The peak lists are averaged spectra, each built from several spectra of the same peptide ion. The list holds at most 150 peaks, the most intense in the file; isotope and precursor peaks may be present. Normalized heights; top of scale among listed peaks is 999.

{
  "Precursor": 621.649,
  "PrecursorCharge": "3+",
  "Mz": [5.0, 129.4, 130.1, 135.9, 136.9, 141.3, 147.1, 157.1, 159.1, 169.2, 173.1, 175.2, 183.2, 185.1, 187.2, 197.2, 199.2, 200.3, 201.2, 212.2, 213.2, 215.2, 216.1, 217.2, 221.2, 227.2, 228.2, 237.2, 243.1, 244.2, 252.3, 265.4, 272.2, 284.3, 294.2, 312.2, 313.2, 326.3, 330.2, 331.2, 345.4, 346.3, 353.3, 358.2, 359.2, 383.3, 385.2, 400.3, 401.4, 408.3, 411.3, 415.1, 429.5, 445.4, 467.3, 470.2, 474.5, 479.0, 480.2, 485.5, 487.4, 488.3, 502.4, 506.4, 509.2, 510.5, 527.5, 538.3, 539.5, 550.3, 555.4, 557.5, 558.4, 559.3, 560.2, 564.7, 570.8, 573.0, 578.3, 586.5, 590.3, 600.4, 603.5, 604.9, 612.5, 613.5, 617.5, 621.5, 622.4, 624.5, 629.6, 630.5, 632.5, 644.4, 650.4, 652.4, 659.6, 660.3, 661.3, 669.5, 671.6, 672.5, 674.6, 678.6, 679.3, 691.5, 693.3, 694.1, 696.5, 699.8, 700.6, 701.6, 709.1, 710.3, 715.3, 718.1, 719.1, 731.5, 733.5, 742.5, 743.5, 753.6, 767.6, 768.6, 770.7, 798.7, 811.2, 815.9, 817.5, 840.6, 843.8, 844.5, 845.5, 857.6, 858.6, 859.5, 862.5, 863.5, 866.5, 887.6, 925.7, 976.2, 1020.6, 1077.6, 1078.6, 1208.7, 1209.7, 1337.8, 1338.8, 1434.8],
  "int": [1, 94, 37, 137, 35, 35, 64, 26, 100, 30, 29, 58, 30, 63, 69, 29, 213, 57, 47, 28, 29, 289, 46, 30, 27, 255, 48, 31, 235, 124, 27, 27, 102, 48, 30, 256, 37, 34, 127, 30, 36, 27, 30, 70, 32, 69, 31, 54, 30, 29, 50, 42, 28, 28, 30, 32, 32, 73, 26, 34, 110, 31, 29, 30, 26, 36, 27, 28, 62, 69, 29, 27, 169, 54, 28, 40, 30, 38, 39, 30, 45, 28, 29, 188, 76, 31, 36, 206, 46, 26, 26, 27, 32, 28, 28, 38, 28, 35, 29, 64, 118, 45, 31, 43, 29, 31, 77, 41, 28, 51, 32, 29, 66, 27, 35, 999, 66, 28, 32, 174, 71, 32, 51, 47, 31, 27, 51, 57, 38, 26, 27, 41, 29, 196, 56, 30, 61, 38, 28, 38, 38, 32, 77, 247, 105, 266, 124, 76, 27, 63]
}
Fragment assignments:
175.2,y(1) +R
272.2,y(2) +P
400.3,y(3) +K
487.4,y(4) +S
558.4,y(5) +A
671.6,y(6) +L
742.5,y(7) +A
857.6,y(8) +D
1020.6,y(9) +Y
1077.6,y(10) +G
1208.7,y(11) +M
604.9,y(11)^2
1434.8,y(13) +PE
718.1,y(13)^2
243.1,b(2) +LE
330.2,b(3) +S
312.2,b(3)-18
411.3,b(4)-18
215.2,a(2)
488.3,y(4) iso1
559.3,y(5) iso1
672.5,y(6) iso1
743.5,y(7) iso1
858.6,y(8) iso1
1078.6,y(10) iso1
1209.7,y(11) iso1
ID: LESVPEMGYDALASKPR
P(correct): 99%
Could also be: none close
Calculated mass: 1861.9244 Da | Explained intensity: 44%

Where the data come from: Sampled organism(s): Zea mays. Method used for fragmentation: HCD. Fragment m/z values are accurate only to about 0.5.